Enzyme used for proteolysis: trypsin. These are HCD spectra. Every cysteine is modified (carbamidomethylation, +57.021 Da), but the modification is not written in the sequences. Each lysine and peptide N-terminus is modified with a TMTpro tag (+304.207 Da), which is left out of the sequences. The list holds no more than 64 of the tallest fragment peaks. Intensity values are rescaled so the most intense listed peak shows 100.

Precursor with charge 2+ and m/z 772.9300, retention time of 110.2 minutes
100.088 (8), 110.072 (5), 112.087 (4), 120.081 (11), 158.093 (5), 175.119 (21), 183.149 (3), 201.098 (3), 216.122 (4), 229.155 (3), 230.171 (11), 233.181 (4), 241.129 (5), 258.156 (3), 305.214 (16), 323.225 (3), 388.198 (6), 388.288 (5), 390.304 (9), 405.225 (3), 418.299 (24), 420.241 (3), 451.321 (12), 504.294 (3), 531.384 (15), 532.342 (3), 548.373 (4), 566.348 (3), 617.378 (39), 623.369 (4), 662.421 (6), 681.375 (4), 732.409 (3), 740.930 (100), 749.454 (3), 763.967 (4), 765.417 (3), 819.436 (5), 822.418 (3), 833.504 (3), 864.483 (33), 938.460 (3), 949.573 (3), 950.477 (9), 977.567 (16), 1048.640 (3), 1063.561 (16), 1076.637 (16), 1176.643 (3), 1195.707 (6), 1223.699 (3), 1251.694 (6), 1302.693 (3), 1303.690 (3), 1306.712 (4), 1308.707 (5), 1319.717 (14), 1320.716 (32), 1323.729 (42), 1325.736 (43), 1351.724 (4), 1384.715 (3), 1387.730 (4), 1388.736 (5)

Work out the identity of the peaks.
y1 (175.12); y5 (681.38); b1 (418.30); b2 (531.38); b3 (662.42); b4 (749.45); b5 (864.48); b6 (977.57); b7 (1076.64); b8 (1223.70); y1-NH3 (158.09); y2-CH4SO (258.16); y3-CH4SO (405.23); y4-CH4SO (504.29); y5-CH4SO (617.38); y6-CH4SO (732.41); y7-CH4SO (819.44); y8-CH4SO (950.48); y9-CH4SO (1063.56); a1 (390.30); a6 (949.57); a7 (1048.64); a8 (1195.71); p-CH4SO^2 (740.93); immonium R-NH3 (112.09); immonium F (120.08); cleaved tag (305.21)

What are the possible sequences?
1) LLMSDIVFM(ox)R | very high

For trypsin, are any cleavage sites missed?
None were missed.

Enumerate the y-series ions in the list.
y1 and y5.

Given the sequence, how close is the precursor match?
The calculated m/z equals 772.9286; accordingly, the error equals +1.8 ppm.